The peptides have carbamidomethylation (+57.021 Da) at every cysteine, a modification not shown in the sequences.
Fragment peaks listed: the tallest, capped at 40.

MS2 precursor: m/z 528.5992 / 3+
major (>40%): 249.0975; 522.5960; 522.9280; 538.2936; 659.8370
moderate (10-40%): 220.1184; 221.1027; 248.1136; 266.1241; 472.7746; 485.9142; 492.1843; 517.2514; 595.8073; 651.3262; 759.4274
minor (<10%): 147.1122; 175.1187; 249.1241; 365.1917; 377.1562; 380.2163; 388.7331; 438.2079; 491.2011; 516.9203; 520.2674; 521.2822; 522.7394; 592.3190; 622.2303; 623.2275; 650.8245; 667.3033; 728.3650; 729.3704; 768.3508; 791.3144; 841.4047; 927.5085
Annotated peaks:
y1 +R: 175.1187
y7(2+): 388.7331
y9(2+) +PA: 472.7746
y10(2+) +M: 538.2936
y11(2+) +D: 595.8073
y12(2+) +Q: 659.8370
y13(2+) +H: 728.3650
y13(3+): 485.9142
b2 +QH: 266.1241
y7-17: 759.4274
y7-17(2+): 380.2163
y9-17: 927.5085
y12-17(2+): 651.3262
b2-18: 248.1136
b2-17: 249.0975
b3-17: 377.1562
b4-18: 491.2011
b4-17: 492.1843
b5-17: 623.2275
b7-17: 791.3144
b9-17(2+): 522.7394
precursor-18(3+): 522.5960
precursor-17(3+): 522.9280
Suggested sequence: QHQDMPAPRPPGPR (99%)
Molecular formula: C67H106N24O19S | Theoretical neutral mass: 1582.7787 Da | Bonds covered: 7 of 13 | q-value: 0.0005 | From protein: Protein sel-1 homolog 1 (SEL1L, Q9UBV2) | Precursor neutral mass: 1582.776 Da | Residues whose order the peaks leave open: P6-A7, P8-P13

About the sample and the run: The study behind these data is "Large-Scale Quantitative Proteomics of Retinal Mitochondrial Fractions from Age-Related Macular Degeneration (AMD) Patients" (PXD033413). Sample source (organism): Homo sapiens. Recorded for this sample: material: retinal pigment epithelium, organelle-enriched fraction; clinical group: early AMD (Minnesota Grading System stage 2). For digestion, trypsin was used. Measurements were performed with Orbitrap Fusion Lumos as the instrument.